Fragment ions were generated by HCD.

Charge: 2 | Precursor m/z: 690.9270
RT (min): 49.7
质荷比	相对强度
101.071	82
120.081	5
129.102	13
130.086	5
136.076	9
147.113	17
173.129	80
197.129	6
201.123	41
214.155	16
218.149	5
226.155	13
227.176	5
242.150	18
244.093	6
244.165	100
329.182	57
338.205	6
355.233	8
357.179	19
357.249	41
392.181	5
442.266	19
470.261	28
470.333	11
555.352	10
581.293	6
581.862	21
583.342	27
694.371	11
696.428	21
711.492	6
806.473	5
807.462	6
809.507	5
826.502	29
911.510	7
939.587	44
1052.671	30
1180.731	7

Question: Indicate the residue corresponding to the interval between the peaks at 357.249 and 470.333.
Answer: Observed difference: 113.084. Matching residue: leucine or isoleucine (L/I). Residue mass: 113.084.

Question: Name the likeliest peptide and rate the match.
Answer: SLQILDQLLLPK
Conf.: high
Other possibilities: n/a

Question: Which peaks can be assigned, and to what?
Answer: 101.071 Imm-Q | 129.102 y1-H2O | 130.086 y1-NH3 | 147.113 y1 | 173.129 a2 | 201.123 b2 | 214.155 internal LQ-CO | 226.155 y2-H2O | 227.176 internal IL | 242.150 internal LQ | 244.093 internal DQ | 244.165 y2 | 329.182 b3 | 355.233 internal LQI | 357.179 internal LDQ | 357.249 y3 | 442.266 b4 | 470.261 internal QILD | 470.333 y4 | 555.352 b5 | 581.862 y10-H2O++ | 826.502 y7 | 911.510 b8 | 939.587 y8 | 1052.671 y9 | 1180.731 y10

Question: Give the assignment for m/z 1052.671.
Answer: The ion y9 accounts for m/z 1052.671: the last 9 residues (ILDQLLLPK), charge 1+.